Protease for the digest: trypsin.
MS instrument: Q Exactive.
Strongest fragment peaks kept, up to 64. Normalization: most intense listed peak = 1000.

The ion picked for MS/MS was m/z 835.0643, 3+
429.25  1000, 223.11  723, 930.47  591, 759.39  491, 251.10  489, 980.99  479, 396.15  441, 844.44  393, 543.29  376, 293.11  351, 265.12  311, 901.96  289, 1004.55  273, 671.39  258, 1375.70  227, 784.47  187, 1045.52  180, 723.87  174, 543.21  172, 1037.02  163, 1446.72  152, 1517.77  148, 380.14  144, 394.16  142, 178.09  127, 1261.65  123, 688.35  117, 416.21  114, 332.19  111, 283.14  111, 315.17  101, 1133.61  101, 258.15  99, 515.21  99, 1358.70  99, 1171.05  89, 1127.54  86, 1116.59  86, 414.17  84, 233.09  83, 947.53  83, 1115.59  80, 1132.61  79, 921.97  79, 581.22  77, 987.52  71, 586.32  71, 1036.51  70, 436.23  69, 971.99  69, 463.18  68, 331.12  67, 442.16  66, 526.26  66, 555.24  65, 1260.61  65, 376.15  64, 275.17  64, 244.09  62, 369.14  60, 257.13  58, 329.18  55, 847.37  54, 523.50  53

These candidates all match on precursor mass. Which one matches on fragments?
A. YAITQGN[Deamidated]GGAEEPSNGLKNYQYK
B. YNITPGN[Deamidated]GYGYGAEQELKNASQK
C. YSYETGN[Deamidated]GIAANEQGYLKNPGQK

Final answer: C, YSYETGN[Deamidated]GIAANEQGYLKNPGQK.

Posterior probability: 0.99
Fragment ions: 275.17 is y_2 | 332.19 is y_3 | 429.25 is y_4 | 543.29 is y_5 | 671.39 is y_6 | 784.47 is y_7 | 947.53 is y_8 | 1004.55 is y_9 | 1132.61 is y_10 | 1261.65 is y_11 | 1375.70 is y_12 | 688.35 is y_12^2 | 1446.72 is y_13 | 723.87 is y_13^2 | 1517.77 is y_14 | 759.39 is y_14^2 | 844.44 is y_16^2 | 901.96 is y_17^2 | 930.47 is y_18^2 | 980.99 is y_19^2 | 1045.52 is y_20^2 | 251.10 is b_2 | 414.17 is b_3 | 543.21 is b_4 | 258.15 is y_2-NH3 | 315.17 is y_3-NH3 | 526.26 is y_5-NH3 | 987.52 is y_9-NH3 | 1115.59 is y_10-NH3 | 971.99 is y_19-H2O^2 | 1036.51 is y_20-H2O^2 | 233.09 is b_2-H2O | 396.15 is b_3-H2O | 223.11 is a_2 | 515.21 is a_4 | 244.09 is internal NE | 257.13 is internal AAN | 265.12 is internal YE-CO | 283.14 is internal PGQ | 293.11 is internal YE | 331.12 is internal TGN[Deamidated]G | 376.15 is internal YET-H2O | 380.14 is internal SYE | 394.16 is internal YET | 1116.59 is y_10-NH3+i | 1133.61 is y_10+i